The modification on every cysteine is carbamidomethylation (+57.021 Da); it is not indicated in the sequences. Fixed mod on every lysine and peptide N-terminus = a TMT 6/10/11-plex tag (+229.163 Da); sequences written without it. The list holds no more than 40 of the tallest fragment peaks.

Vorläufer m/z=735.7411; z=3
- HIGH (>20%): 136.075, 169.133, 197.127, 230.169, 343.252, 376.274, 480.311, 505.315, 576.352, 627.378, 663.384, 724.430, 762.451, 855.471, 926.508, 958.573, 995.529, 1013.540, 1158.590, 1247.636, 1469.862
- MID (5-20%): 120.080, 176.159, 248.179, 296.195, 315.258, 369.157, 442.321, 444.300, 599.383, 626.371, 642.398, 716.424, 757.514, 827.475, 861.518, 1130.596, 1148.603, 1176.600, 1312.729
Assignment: IHFPMASYAPVVSAEK
Conf.: 99%
Mods: only the fixed ones
Calculated monoisotopic mass: 2204.2069 Da
Error: -2.5 ppm
Intensity explained: 85%
Bonds covered: 15 of 15
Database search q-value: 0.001
Measured neutral mass: 2204.201 Da
Order not shown by the fragments: none
Fragment matches: imm(F) at 120.080, imm(Y) at 136.075, internal PV-CO at 169.133, internal PV at 197.127, whole tag at 230.169, internal PVV at 296.195, a1 at 315.258, b1 at 343.252, y1 at 376.274, b2 at 480.311, y2 at 505.315, y3 at 576.352, a3 at 599.383, b3 at 627.378, y4 at 663.384, b4 at 724.430, y5 at 762.451, a5 at 827.475, b5 at 855.471, y6 at 861.518, b6 at 926.508, y7 at 958.573, b7-H2O at 995.529, b7 at 1013.540, a8 at 1148.603, b8-H2O at 1158.590, b8 at 1176.600, b9 at 1247.636

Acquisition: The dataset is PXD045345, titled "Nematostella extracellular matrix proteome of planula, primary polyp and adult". The biological source of the sample is Nematostella vectensis. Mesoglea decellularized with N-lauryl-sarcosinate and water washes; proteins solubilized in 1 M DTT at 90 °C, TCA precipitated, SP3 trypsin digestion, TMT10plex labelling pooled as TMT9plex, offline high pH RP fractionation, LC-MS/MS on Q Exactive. The digesting enzyme was trypsin. The instrument in this experiment was Q Exactive.